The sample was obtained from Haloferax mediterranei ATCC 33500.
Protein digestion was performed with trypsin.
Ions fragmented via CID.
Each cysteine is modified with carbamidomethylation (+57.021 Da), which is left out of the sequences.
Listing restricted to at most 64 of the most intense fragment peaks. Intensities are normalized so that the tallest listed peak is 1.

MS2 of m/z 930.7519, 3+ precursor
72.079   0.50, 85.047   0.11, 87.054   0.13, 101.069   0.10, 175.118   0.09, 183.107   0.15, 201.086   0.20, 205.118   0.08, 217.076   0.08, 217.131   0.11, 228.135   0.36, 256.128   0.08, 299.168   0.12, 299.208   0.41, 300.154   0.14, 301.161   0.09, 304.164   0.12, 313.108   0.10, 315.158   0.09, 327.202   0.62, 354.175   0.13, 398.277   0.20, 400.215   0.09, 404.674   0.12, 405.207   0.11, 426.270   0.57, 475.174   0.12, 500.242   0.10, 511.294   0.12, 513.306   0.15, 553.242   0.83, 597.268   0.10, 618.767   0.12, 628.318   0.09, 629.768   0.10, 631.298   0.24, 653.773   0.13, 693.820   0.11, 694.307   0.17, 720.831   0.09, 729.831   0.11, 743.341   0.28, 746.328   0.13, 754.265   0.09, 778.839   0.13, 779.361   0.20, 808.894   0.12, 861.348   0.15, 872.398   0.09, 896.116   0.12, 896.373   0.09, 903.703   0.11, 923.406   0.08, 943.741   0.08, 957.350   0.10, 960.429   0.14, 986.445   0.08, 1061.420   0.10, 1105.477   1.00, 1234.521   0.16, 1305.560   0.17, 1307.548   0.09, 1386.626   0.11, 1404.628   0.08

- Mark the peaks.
  y1+ +R 175.118, y2+ +E 304.164, y3+ +T 405.207, y5+ +PE 631.298, y6+ +D 746.328, y7+ +D 861.348, y9+ +PF 1105.477, y9++ 553.242, y10+ +E 1234.521, y11+ +A 1305.560, y12+ +V 1404.628, b3+ +GAV 228.135, b4+ +V 327.202, b5+ +V 426.270, b6+ +S 513.306, b7+ +D 628.318, b9+ +DE 872.398, b11+ +GG 986.445, b15+ 1386.626, y12-H2O++ 693.820, y12-NH3++ 694.307, a2+ 101.069, a4+ 299.208, a5+ 398.277, internal AE 201.086, internal AQV 299.168, internal VAE 300.154, immonium V 72.079, immonium N 87.054

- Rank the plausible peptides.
  * GAVVVSDDEGGSNAQVAEPFDDPETER, probability 99%

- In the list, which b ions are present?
  b3, b4, b5, b6, b7, b9, b11 and b15.

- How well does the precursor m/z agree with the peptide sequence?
  The computed m/z is 930.7494; the error is therefore +2.7 ppm.

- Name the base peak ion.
  You are looking at y9+ at m/z 1105.477, which corresponds to the last 9 residues (PFDDPETER), charge 1+.